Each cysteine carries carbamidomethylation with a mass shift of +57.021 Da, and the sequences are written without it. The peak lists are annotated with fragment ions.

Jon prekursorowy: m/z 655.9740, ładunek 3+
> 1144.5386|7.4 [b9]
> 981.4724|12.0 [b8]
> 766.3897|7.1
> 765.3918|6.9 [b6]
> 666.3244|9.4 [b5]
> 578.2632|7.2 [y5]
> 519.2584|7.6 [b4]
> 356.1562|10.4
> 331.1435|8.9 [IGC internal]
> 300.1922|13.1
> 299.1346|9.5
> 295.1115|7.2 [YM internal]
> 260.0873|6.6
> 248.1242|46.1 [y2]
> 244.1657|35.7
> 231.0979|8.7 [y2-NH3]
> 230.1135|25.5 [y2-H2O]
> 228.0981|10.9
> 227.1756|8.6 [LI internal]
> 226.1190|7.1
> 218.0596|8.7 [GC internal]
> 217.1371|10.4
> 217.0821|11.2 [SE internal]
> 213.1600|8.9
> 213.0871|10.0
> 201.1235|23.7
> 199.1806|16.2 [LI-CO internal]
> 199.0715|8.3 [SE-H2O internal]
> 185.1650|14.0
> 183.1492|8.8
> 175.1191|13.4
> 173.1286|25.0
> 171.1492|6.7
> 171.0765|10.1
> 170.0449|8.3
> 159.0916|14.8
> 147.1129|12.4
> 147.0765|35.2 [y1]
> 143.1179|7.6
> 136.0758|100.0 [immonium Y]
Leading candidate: KFQDFVSEYMLIGCTQ [99%]
Modifications: only the fixed ones; Elemental formula: C88H132N20O27S2; Monoisotopic mass: 1964.9012 Da; Share of listed intensity explained: 55%; Bond coverage: 8 of 15; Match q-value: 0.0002; Precursor neutral mass: 1964.900 Da; Order not fixed by the main ion series: K1-D4, S7-E8, M10-L11, I12-C14

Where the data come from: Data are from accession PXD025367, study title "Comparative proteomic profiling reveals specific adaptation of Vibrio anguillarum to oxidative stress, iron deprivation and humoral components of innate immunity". Conditions of this sample: organism: Vibrio anguillarum. The protease used was trypsin. The peptide ions were fragmented by HCD; the mass spectrometer was Q Exactive.